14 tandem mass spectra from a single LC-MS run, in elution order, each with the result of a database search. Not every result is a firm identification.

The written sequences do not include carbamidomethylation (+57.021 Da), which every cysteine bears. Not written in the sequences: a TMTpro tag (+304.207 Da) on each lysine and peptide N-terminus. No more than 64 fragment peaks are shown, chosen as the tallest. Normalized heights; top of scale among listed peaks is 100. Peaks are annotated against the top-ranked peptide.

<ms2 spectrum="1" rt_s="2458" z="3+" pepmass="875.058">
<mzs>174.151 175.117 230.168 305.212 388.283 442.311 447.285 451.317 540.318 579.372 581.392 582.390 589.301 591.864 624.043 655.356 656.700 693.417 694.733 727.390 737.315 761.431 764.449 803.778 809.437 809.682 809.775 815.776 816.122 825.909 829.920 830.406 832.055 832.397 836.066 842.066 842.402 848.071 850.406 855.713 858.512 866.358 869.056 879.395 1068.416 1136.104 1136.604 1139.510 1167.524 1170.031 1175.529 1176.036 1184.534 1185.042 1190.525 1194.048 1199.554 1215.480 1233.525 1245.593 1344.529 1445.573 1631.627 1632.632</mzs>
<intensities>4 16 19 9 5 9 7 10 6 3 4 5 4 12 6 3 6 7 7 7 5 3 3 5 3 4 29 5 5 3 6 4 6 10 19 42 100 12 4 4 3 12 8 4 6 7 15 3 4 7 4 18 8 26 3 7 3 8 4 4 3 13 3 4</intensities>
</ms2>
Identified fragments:
  175.117 y1
  305.212 tag ion
  447.285 b3-H3PO4++
  540.318 b5-H3PO4++
  589.301 b5++
  655.356 b7-H3PO4++
  737.315 y6
  829.920 b10-H3PO4++
  842.066 precursor-H3PO4+++
  842.402 precursor-H3PO4+++ 13C
  866.358 y7
  869.056 precursor-NH3+++
  1068.416 y9
  1175.529 b16-H3PO4++
  1176.036 b16-H3PO4++ 13C
  1215.480 y10
  1344.529 y11
  1445.573 y12
  1631.627 y14
  1632.632 y14 13C
Peptide: KSS(ph)ADTEFSDECTTAER selected as M+1
Certainty: 0.70
Could also be: KS(ph)SADTEFSDECTTAER selected as M+1, probability 0.30
Too few site-determining ions to place the modification firmly.

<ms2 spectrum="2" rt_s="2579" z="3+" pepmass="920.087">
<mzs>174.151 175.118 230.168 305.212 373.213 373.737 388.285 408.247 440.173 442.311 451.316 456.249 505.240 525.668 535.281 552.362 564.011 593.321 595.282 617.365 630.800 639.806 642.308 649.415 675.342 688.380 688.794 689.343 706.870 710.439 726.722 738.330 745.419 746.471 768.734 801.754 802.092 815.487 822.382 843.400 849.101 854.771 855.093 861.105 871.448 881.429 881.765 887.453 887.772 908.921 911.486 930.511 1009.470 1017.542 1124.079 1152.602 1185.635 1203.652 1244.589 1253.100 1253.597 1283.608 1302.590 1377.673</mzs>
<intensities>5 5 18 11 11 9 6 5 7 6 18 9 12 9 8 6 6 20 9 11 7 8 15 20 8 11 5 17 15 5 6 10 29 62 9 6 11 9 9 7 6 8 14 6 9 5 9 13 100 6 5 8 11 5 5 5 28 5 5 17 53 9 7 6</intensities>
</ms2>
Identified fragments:
  305.212 tag ion
  373.213 b4-H3PO4++
  373.737 y4++
  408.247 y5-H3PO4++
  451.316 y1
  505.240 b6-H3PO4++
  552.362 y2
  593.321 y9-H3PO4++
  617.365 b3-H3PO4
  639.806 b9-H3PO4++
  642.308 y9++
  649.415 y3
  688.794 b9++
  689.343 b10-H3PO4++
  738.330 b10++
  745.419 b4-H3PO4
  746.471 y4
  815.487 y5-H3PO4
  843.400 b4
  930.511 y6-H3PO4
  1009.470 b6-H3PO4
  1017.542 y7-H3PO4
  1185.635 y9-H3PO4
  1283.608 y9
  1377.673 b10-H3PO4
Peptide: RS(ph)SQPS(ph)PTAVPASDS(ph)PPTK
Certainty: 0.55
Could also be: RSS(ph)QPS(ph)PTAVPASDS(ph)PPTK, probability 0.40
Too few site-determining ions to place the modification firmly.

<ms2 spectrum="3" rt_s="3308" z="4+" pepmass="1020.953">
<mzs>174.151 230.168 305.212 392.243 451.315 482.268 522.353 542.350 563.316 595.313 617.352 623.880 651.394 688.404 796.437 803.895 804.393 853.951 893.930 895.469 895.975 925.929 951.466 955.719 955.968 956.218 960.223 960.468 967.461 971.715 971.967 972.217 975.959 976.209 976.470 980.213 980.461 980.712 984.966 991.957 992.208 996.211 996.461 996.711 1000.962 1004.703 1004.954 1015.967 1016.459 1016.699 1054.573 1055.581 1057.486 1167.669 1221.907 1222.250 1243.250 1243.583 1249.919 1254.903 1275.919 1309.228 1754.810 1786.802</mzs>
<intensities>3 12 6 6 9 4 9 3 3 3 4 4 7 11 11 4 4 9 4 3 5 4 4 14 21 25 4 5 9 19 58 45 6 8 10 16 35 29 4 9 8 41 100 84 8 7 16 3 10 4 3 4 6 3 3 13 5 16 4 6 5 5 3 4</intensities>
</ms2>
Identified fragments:
  305.212 tag ion
  451.315 y1
  482.268 b7++
  522.353 y2
  542.350 y4++
  595.313 b9++
  623.880 y5++
  651.394 y3
  688.404 y6++
  796.437 y8++
  803.895 b13-H3PO4++
  804.393 b13-H3PO4++ 13C
  853.951 y9++
  895.469 y10-H3PO4++
  895.975 y10-H3PO4++ 13C
  925.929 b15-H3PO4++
  996.211 precursor-H3PO4++++
  996.461 precursor-H3PO4++++ 13C
  996.711 precursor-H3PO4++++ 13C2
  1004.703 precursor-CH4SO++++
  1004.954 precursor-CH4SO++++ 13C
  1057.486 y12-H2O++
Peptide: GLM(ox)AGGRPEGQYS(ph)EDEDT(ph)DTDEYKEAK selected as M+1
Certainty: 0.95

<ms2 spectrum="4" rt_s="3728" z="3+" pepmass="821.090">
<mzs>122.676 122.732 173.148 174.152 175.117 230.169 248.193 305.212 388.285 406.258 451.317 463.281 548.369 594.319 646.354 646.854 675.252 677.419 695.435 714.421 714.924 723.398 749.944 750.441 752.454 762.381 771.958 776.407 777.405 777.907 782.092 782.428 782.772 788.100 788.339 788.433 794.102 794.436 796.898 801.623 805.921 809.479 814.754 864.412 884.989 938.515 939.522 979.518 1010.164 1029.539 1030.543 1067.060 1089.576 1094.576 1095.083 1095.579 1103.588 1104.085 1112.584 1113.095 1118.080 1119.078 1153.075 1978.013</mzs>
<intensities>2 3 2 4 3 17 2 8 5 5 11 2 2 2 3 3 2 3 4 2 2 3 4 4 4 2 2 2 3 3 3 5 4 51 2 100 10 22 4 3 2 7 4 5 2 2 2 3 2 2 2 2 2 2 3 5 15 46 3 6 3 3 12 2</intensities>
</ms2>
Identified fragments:
  305.212 tag ion
  406.258 b1
  451.317 y1
  463.281 b2
  594.319 b3
  695.435 y3
  714.421 y8++
  714.924 y8++ 13C
  749.944 y9++
  750.441 y9++ 13C
  752.454 y4
  777.405 b11-H3PO4++
  777.907 b11-H3PO4++ 13C
  788.100 precursor-H3PO4+++
  788.433 precursor-H3PO4+++ 13C
  805.921 b12-H3PO4++
  809.479 y5
  814.754 precursor-H2O+++
  864.412 b7-H3PO4
  884.989 y13-H3PO4++
  938.515 y6
  939.522 y6 13C
Peptide: TGMGS(ph)GSAGKEGGPFK selected as M+1
Certainty: 0.60
Could also be: TGMGSGS(ph)AGKEGGPFK selected as M+1, probability 0.35
Too few site-determining ions to place the modification firmly.

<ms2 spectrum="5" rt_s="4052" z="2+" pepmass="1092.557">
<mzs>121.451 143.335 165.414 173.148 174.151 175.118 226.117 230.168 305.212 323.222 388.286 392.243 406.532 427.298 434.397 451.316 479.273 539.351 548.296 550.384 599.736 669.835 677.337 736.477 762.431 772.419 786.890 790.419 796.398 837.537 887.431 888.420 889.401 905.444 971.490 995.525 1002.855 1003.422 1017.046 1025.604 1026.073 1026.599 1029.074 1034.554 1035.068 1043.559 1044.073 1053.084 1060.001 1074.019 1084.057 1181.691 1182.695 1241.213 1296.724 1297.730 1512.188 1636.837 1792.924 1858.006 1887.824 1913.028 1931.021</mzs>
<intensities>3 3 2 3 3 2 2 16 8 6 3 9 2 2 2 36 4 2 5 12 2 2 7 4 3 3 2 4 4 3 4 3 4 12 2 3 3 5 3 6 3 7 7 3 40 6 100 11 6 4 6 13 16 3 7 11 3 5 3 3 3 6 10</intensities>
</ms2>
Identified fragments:
  305.212 tag ion
  392.243 b1
  451.316 y1
  479.273 b2
  548.296 b3-H3PO4
  550.384 y2
  677.337 b4-H3PO4
  736.477 y4
  790.419 b5-H3PO4
  837.537 y5
  888.420 y14-NH3++
  905.444 b6-H3PO4
  1003.422 b6
  1025.604 y7
  1026.599 y7 13C
  1043.559 precursor-H3PO4++
  1084.057 precursor-NH3++
  1181.691 y9
  1182.695 y9 13C
  1296.724 y10
Peptide: SSS(ph)ELN(deam)GVSTTSVVK
Certainty: 0.90

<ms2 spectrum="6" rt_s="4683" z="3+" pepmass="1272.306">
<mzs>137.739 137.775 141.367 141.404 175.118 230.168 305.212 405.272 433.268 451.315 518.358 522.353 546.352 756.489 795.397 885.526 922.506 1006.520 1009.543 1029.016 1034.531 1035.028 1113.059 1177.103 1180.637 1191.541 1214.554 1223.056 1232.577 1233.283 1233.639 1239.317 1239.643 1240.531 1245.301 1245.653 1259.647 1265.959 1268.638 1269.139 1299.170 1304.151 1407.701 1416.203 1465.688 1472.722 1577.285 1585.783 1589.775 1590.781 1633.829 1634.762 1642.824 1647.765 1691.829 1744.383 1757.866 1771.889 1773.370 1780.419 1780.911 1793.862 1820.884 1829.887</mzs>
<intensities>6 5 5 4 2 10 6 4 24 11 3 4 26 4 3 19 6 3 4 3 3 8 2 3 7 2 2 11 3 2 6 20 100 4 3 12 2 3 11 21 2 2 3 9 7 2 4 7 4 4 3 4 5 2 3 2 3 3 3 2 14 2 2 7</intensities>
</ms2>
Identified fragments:
  305.212 tag ion
  405.272 a1
  433.268 b1
  451.315 y1
  518.358 a2
  522.353 y2
  546.352 b2
  756.489 b4
  795.397 y12++
  885.526 b5
  922.506 y6
  1009.543 y7
  1029.016 b16++
  1034.531 y17++
  1035.028 y17++ 13C
  1113.059 b18++
  1180.637 b8-H3PO4
  1239.317 precursor-H3PO4+++
  1239.643 precursor-H3PO4+++ 13C
  1259.647 y22-H2O++
  1265.959 precursor-H2O+++
  1268.638 y22++
  1269.139 y22++ 13C
  1416.203 y25-H3PO4++
  1585.783 y28-H3PO4++
  1589.775 y12
  1590.781 y12 13C
  1634.762 y28++
  1642.824 y13-H2O
  1647.765 b12
  1757.866 y14
Peptide: QLPLEPES(ph)PSGQVGPRPAPPQEESPSSEAK selected as M+1
Certainty: 0.90

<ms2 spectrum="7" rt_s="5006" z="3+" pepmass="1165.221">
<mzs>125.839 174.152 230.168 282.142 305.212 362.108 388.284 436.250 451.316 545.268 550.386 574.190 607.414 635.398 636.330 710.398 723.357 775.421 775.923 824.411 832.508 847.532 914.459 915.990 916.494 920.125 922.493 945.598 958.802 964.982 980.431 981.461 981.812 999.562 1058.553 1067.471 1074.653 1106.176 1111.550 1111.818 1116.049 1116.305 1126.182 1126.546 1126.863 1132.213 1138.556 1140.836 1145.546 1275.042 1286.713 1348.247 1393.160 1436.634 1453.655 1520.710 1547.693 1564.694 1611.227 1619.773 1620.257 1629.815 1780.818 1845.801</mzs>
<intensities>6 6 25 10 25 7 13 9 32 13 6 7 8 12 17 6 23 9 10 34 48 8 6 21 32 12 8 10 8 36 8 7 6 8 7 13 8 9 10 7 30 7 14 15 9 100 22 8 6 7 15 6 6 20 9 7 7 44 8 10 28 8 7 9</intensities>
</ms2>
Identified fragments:
  282.142 internal PPS
  305.212 tag ion
  362.108 internal PPS(ph)
  436.250 b1
  451.316 y1
  550.386 y2
  636.330 b3
  723.357 b4
  775.421 y12-H3PO4++
  775.923 y12-H3PO4++ 13C
  824.411 y12++
  832.508 y5
  915.990 y15-H3PO4++
  916.494 y15-H3PO4++ 13C
  945.598 y6
  964.982 y15++
  980.431 b6
  1067.471 b7
  1074.653 y7
  1132.213 precursor-H3PO4+++
  1286.713 y9
  1436.634 b11
  1564.694 b12
  1629.815 y12-H2O
  1845.801 b15
Peptide: MAESPCSPSGQQPPSPPS(ph)PDELPANVK selected as M+1
Certainty: 0.98

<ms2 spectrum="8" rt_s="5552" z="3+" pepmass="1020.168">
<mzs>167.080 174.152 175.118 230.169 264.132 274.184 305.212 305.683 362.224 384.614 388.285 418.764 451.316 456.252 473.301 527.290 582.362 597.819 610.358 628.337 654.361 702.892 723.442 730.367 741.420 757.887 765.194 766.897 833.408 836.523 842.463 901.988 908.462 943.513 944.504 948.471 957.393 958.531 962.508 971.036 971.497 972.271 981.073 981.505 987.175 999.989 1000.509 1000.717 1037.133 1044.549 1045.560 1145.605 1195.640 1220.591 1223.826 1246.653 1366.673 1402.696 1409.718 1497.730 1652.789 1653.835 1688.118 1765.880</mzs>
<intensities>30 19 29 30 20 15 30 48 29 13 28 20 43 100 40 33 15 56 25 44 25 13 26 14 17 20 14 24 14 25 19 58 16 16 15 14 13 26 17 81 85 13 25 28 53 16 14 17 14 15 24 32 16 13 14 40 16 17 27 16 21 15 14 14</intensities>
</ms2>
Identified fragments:
  175.118 y1
  305.212 tag ion
  305.683 b3++
  362.224 b4++
  418.764 b5++
  456.252 y4
  473.301 b2
  527.290 y5
  582.362 a3
  597.819 b8++
  610.358 b3
  628.337 y6
  654.361 b9++
  723.442 b4
  741.420 y7
  836.523 b5
  842.463 y8
  943.513 y9
  987.175 precursor-H3PO4+++
  1145.605 y11
  1246.653 y12
  1409.718 y13
  1652.789 y16-H3PO4
  1765.880 y17-H3PO4
Peptide: PAHLLQDDISSS(ph)YTTTTTITAPPSR selected as M+1
Certainty: 0.55
Could also be: PAHLLQDDISS(ph)SYTTTTTITAPPSR selected as M+1, probability 0.25; PAHLLQDDIS(ph)SSYTTTTTITAPPSR selected as M+1, probability 0.15
Too few site-determining ions to place the modification firmly.

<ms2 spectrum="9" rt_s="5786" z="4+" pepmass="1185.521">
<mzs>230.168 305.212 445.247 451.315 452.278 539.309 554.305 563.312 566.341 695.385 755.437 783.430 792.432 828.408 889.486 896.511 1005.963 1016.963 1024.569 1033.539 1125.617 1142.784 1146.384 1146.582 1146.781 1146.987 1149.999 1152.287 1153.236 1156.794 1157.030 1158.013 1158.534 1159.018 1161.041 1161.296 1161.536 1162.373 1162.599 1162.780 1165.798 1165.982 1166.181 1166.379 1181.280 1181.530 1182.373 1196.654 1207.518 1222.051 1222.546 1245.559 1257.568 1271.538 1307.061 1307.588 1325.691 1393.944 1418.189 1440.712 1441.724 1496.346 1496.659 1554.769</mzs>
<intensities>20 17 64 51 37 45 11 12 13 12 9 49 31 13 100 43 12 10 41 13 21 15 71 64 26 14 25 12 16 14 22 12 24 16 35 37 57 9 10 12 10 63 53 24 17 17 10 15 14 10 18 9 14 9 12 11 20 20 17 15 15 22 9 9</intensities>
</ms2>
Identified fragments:
  305.212 tag ion
  445.247 y5++
  451.315 y1
  452.278 b1
  539.309 b2
  566.341 y2
  695.385 y3
  755.437 a4
  783.430 b4
  792.432 y4
  889.486 y5
  896.511 b5
  1024.569 b6
  1033.539 y7
  1125.617 b7
  1158.013 y19-H3PO4++
  1196.654 b8
  1222.051 y21-H3PO4++
  1222.546 y21-H3PO4++ 13C
  1257.568 y22-H3PO4++
  1325.691 b9
  1440.712 b10
  1441.724 b10 13C
  1554.769 b11
Peptide: FSPFLQTAEDNTQDEVAGAPADHHGPS(ph)DEEQGSPPEDK selected as M+1
Certainty: 0.50
Could also be: FSPFLQTAEDNTQ(deam)DEVAGAPADHHGPS(ph)DEEQGSPPEDK, probability 0.20; FSPFLQTAEDNTQDEVAGAPADHHGPS(ph)DEEQ(deam)GSPPEDK, probability 0.15; FSPFLQTAEDNTQDEVAGAPADHHGPSDEEQGS(ph)PPEDK selected as M+1, probability 0.10

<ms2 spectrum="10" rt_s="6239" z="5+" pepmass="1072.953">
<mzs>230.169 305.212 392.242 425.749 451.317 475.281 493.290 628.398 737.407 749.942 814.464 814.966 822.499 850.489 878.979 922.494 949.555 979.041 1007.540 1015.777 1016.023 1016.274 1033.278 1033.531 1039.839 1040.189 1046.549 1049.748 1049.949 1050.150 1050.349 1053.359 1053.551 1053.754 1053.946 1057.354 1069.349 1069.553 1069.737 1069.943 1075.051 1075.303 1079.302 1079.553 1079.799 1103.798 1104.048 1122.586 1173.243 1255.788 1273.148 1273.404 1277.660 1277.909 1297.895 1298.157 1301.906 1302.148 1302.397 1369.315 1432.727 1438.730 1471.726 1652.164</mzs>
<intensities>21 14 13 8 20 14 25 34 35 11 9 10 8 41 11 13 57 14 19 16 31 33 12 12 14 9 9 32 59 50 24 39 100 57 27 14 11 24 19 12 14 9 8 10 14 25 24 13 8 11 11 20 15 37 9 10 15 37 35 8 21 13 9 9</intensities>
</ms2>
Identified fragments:
  305.212 tag ion
  392.242 b1
  451.317 y1
  475.281 b2-H2O
  493.290 b2
  628.398 y5++
  737.407 b4
  749.942 y8++
  814.464 y9++
  814.966 y9++ 13C
  822.499 a5
  850.489 b5
  878.979 y10++
  922.494 y11++
  949.555 b6
  979.041 y12++
  1069.349 precursor-NH3^5
  1069.553 precursor-NH3^5 13C
  1255.788 y5
Peptide: STPFIVPSS(ph)PTEQEGRQDKPMDTSVLSEEGGEPFQKK selected as M+1
Certainty: 0.65
Could also be: STPFIVPS(ph)SPTEQEGRQDKPMDTSVLSEEGGEPFQKK selected as M+1, probability 0.10; STPFIVPSSPTEQEGRQDKPMDTS(ph)VLSEEGGEPFQKK selected as M+1, probability 0.05
Too few site-determining ions to place the modification firmly.

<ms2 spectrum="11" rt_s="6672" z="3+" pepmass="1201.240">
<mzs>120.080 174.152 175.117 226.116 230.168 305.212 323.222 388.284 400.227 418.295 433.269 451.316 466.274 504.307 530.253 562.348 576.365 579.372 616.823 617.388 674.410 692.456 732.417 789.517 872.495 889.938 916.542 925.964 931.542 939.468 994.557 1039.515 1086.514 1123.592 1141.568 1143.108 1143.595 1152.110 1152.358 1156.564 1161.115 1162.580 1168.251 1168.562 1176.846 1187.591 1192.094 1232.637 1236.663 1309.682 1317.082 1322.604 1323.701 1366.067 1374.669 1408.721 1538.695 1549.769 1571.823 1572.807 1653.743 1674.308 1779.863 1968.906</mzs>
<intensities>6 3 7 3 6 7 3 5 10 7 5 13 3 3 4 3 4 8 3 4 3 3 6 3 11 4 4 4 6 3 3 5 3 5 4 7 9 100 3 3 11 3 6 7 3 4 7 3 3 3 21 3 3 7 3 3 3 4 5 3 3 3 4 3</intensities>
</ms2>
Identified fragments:
  120.080 imm. F
  305.212 tag ion
  451.316 y1
  466.274 b5++
  562.348 y2-NH3
  579.372 y2
  616.823 b8++
  692.456 y3
  889.938 b13++
  931.542 b5
  1039.515 b16++
  1168.251 precursor-H3PO4+++
  1232.637 b8
Peptide: RLLEDGEDFNLGDALDSSNS(ph)M(ox)QTIQK selected as M+1
Certainty: 0.30
Could also be: RLLEDGEDFNLGDALDSS(ph)NSM(ox)QTIQK selected as M+1, probability 0.20; RLLEDGEDFNLGDALDS(ph)SNSM(ox)QTIQK selected as M+1, probability 0.20; RLLEDGEDFNLGDALDSSNSM(ox)QT(ph)IQK selected as M+1, probability 0.15
Too few site-determining ions to place the modification firmly.

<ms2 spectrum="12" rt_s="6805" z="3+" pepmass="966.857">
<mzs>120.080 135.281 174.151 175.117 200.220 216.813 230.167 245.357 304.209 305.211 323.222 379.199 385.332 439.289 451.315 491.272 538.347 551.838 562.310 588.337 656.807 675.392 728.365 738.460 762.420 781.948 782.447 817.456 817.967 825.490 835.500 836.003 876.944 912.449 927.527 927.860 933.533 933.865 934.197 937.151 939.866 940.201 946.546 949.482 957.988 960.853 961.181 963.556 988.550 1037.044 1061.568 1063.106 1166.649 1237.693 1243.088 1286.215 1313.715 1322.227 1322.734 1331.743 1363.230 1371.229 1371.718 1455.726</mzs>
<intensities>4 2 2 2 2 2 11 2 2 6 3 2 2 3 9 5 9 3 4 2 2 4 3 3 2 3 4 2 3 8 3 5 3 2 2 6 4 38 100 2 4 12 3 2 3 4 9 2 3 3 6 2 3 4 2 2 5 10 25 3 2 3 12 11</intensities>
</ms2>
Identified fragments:
  305.211 tag ion
  451.315 y1
  491.272 b2
  538.347 y2
  562.310 b3
  675.392 b4
  738.460 y4
  762.420 b5
  781.948 b10-H3PO4++
  782.447 b10-H3PO4++ 13C
  825.490 y5
  835.500 y10++
  836.003 y10++ 13C
  927.527 y12-H3PO4++
  933.865 precursor-H3PO4+++
  934.197 precursor-H3PO4+++ 13C
  946.546 b7
  960.853 precursor-NH3+++
  961.181 precursor-NH3+++ 13C
  1037.044 b14++
  1061.568 b8
  1063.106 y15-H3PO4++
  1166.649 y8
  1237.693 y9
Peptide: GEALSALDS(ph)KANNLSSLSK selected as M+1
Certainty: 0.99

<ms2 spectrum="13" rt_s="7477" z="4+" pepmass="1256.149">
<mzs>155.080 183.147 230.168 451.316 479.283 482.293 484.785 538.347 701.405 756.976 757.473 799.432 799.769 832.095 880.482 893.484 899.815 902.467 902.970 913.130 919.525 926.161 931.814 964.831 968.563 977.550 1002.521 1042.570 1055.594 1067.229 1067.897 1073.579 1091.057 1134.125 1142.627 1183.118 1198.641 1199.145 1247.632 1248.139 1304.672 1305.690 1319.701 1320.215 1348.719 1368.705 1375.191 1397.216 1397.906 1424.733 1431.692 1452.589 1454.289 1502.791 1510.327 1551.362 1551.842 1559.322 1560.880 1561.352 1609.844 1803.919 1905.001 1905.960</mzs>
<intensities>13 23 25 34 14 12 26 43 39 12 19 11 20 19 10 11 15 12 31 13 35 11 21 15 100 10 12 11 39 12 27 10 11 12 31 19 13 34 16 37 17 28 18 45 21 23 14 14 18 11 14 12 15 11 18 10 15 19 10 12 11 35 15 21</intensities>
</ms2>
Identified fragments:
  155.080 internal GP
  451.316 y1
  484.785 y6++
  538.347 y2
  701.405 y3
  756.976 b5++
  757.473 b5++ 13C
  832.095 b13+++
  902.467 y15++
  902.970 y15++ 13C
  931.814 b16+++
  968.563 y6
  977.550 b9-H3PO4++
  1055.594 y7
  1091.057 b10++
  1134.125 b12-H3PO4++
  1142.627 y8
  1183.118 b12++
  1198.641 b13-H3PO4++
  1199.145 b13-H3PO4++ 13C
  1247.632 b13++
  1248.139 b13++ 13C
  1305.690 y9
  1319.701 b15-H3PO4++
  1368.705 b15++
  1397.216 b16++
  1397.906 b4
  1803.919 y15
Peptide: KKLDDQS(ph)EDEALELEGPLITPGSGSIYSSPGLYSK selected as M+1
Certainty: 0.95

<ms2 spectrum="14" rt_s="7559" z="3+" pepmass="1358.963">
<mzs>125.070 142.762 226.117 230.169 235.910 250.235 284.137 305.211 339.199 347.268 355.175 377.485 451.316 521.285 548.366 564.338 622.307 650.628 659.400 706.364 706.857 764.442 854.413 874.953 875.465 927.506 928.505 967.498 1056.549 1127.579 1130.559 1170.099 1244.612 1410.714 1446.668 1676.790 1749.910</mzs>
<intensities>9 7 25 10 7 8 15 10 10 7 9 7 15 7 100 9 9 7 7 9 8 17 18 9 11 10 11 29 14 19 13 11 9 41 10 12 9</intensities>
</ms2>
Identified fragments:
  226.117 internal PQ
  284.137 internal PW
  305.211 tag ion
  339.199 internal PQL
  355.175 internal PWA
  451.316 y1
  521.285 b2
  548.366 y2
  659.400 y3-H2O
  764.442 y4
  854.413 b5
  874.953 y12++
  927.506 y5
  928.505 y5 13C
  967.498 b6
  1056.549 y6
  1127.579 y7
  1130.559 b7
  1244.612 b8
  1410.714 y9
Peptide: SEGFELYNNSTQNGS(ph)PESPQLPWAEYSEPK selected as M+1
Certainty: 0.35
Could also be: SEGFELYNNSTQNGSPES(ph)PQLPWAEYSEPK selected as M+1, probability 0.35; SEGFELYNNS(ph)TQNGSPESPQLPWAEYSEPK selected as M+1, probability 0.10
Too few site-determining ions to place the modification firmly.

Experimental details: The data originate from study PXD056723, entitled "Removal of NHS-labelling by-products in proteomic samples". The study's record names Homo sapiens and Bos taurus. Sample conditions: strain: Expi293; material: cell line tryptic peptides; treatment: pooled quench conditions; extract: phosphopeptide enriched (Zr IMAC); pooled channels: Tris, hydroxylamine, methylamine quench. Proteolysis: trypsin. Instrument: Orbitrap Ascend (fragmentation by HCD).